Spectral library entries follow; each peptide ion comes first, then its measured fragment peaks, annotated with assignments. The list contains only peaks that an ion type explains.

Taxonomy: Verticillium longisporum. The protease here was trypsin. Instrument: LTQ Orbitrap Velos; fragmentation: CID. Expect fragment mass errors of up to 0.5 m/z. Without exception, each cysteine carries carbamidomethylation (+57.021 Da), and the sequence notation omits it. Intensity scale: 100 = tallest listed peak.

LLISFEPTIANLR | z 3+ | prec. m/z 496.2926
622.0, 100 y11-H2O++
473.3, 17 y4
227.1, 14 b2
565.3, 13 y10-H2O++
631.0, 7 y11++
703.4, 6 b6
199.2, 6 a2
392.8, 6 y7++
402.4, 5 y3
340.2, 4 b3
507.9, 4 b9++
586.5, 3 y5
784.5, 2 y7
901.5, 2 b8
474.4, 2 y4 isotope
Probability correct: 99%